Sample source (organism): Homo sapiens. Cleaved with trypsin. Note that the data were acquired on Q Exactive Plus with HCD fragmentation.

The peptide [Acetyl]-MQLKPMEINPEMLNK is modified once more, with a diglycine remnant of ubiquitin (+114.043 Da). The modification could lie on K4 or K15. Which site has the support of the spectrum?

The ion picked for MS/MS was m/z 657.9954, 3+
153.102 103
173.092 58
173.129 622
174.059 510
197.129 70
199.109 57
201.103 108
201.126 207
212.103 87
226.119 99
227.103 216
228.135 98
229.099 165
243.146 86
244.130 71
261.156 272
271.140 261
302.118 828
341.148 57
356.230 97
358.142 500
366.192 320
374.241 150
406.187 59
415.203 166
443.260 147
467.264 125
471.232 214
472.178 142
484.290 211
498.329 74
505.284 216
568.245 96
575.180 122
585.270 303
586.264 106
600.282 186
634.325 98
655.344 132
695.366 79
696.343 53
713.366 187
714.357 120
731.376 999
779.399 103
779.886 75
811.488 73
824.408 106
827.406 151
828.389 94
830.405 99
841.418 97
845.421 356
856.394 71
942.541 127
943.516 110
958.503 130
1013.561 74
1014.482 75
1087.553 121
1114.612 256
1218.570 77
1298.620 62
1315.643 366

The modified site is K4, giving [Acetyl]-MQLK[GG]PMEINPEMLNK. y6 2+ at 366.192, y6 at 731.376 and y11 at 1315.643 will fit K4 but will not fit K15.

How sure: near certain
Interpreted peaks: b1 = 174.059, PE-CO internal = 199.109, NP internal = 212.103, PE internal = 227.103, IN internal = 228.135, PM internal = 229.099, y2-H2O = 243.146, y2-NH3 = 244.130, y2 = 261.156, b2 = 302.118, NPE internal = 341.148, y3-H2O = 356.230, PME internal = 358.142, y6 2+ = 366.192, y3 = 374.241, b3 = 415.203, PMEI internal = 471.232, QLK[GG] internal = 484.290, y4 = 505.284, PMEIN internal = 585.270, K[GG]PME internal = 600.282, y5 = 634.325, y6-H2O = 713.366, y6-NH3 = 714.357, y6 = 731.376, y12 2+ = 779.399, y7-H2O = 827.406, y7-NH3 = 828.389, y7 = 845.421, y8 = 958.503, b7 = 1014.482, y9 = 1087.553, y11-NH3 = 1298.620, y11 = 1315.643